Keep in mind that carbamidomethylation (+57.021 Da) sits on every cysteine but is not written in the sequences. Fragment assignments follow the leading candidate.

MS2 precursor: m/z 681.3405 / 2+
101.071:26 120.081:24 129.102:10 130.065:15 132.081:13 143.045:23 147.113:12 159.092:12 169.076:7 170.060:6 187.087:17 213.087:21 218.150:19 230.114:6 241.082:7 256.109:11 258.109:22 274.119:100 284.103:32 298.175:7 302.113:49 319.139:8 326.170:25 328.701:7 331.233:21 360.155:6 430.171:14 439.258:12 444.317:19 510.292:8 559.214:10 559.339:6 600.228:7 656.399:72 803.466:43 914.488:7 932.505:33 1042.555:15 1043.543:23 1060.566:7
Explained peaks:
101.071: immonium Q
120.081: immonium F
129.102: y1-H2O
147.113: y1
159.092: immonium W
213.087: PD internal
218.150: y2
230.114: QE-CO internal
258.109: QE internal
274.119: a2
284.103: b2-H2O
302.113: b2
326.170: PDI internal
328.701: y6++
331.233: y3
360.155: FPD internal
430.171: b3
439.258: PDIL internal
444.317: y4
510.292: PDILA internal
559.214: b4
559.339: y5
656.399: y6
803.466: y7
914.488: y8-H2O
932.505: y8
1042.555: y9-H2O
1043.543: y9-NH3
1060.566: y9
Proposed peptides:
- DWQEFPDILAK | 0.99
Mods: none | Chemical formula: C64H92N14O19 | Calculated monoisotopic mass: 1360.6663 Da | Mass error: +0.1 ppm | Bond coverage: 9 of 10 | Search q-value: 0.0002 | Protein: HAD-superfamily hydrolase (BJF96_g6066, A0A2J8D7C1) | Residues: 229-239 | Protein's organism: Verticillium dahliae | Order taken from the database: D1-W2

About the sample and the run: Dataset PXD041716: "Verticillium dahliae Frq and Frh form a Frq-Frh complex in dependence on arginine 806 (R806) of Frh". Sampled organism(s): Verticillium dahliae JR2. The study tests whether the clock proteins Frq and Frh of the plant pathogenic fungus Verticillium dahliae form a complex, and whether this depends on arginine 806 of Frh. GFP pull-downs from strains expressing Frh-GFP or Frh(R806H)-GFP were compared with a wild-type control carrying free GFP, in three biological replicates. Sample conditions: strain: JR2; material: mycelium; medium: simulated xylem medium; time: 2 days; extract: GFP pull-down eluate. The protease here was trypsin. Measured on Q Exactive HF. These are deconvoluted peaks, so an ion of higher charge, the precursor included, can appear at its 1+ m/z.